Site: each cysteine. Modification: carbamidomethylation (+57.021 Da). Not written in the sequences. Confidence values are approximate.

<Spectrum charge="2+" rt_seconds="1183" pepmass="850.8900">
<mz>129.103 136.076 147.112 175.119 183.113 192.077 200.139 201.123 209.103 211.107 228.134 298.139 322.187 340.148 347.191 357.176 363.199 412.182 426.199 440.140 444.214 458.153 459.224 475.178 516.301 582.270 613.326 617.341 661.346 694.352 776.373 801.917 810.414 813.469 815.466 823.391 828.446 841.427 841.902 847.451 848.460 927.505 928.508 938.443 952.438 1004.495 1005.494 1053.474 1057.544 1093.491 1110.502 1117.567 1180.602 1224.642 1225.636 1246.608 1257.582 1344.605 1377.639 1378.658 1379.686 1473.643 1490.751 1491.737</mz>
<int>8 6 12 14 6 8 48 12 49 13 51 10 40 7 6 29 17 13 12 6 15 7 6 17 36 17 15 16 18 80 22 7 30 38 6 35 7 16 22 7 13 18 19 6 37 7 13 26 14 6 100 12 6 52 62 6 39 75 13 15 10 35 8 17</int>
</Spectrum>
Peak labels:
136.076: imm(Y)
175.119: y1
200.139: a2
211.107: b2-NH3
228.134: b2
298.139: int EPA
340.148: b3-NH3
357.176: b3
363.199: y3
426.199: b4-H2O
444.214: b4
694.352: y6
823.391: y7
952.438: y8
1053.474: y9
1093.491: y10-NH3
1110.502: y10
1257.582: y11
1344.605: y12
1473.643: y13
Top hit: NLQ(deam)SFGTEEPAYSTR
How sure: 0.99
Runners-up: none close
Modified residues: deamidation on Q3
Elemental formula: C73H109N19O28
Monoisotopic mass: 1699.7689 Da
Matched intensity: 47%
Backbone bonds with an ion: 10 of 14
Protein's organism: Homo sapiens
Measured neutral mass: 1699.765 Da

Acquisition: The specimen is from Homo sapiens. Recorded for this sample: run type: fraction series; strain: HEK293; material: cells; fraction: 09. The digestion used trypsin. MS/MS fragmentation: HCD.